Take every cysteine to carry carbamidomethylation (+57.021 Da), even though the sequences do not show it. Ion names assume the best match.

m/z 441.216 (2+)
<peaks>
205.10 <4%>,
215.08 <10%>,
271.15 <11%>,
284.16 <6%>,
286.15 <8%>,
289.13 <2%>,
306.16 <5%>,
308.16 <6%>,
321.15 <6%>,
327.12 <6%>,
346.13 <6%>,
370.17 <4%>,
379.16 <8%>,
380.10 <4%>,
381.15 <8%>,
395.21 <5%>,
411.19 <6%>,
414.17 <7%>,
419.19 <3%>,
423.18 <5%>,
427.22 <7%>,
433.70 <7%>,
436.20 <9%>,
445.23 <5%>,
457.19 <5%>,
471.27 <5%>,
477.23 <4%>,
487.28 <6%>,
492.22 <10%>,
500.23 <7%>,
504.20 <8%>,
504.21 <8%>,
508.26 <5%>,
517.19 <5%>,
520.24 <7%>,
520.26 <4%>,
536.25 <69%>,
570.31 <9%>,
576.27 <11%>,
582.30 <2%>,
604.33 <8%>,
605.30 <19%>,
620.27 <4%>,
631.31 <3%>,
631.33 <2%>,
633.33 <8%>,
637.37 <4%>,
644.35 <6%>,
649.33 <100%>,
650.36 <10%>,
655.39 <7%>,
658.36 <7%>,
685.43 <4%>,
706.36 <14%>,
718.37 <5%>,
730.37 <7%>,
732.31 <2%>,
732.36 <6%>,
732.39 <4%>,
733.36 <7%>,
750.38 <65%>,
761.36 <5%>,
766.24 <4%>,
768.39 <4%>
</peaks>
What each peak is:
306.16 y2 +MR
536.25 y4 +TE
649.33 y5 +I
750.38 y6 +T
576.27 b5
289.13 y2-NH3
631.33 y5-H2O
732.36 y6-H2O
733.36 y6-NH3
215.08 b2-H2O
205.10 a2
Hits:
#1 MTITEMR	very likely
Modified residues: none; Elemental formula: C35H64N10O12S2; Monoisotopic mass: 880.4147 Da; Bonds covered: 4 of 6; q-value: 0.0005; Protein: TPR domain protein (BruAb1_0425, Q57EW3); Position in protein: 257-263; Organism: Brucella abortus; Measured neutral mass: 880.417 Da; Order not fixed by the main ion series: T4-E5, M6-R7

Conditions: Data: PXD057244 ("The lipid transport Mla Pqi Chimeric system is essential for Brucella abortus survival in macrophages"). Species sampled: Brucella abortus. Recorded for this sample: material: cell lysate; extract: Strep-tag affinity pull-down of MpcA (MagStrep XT beads). Proteins were cut into peptides with trypsin. MS instrument: timsTOF Pro.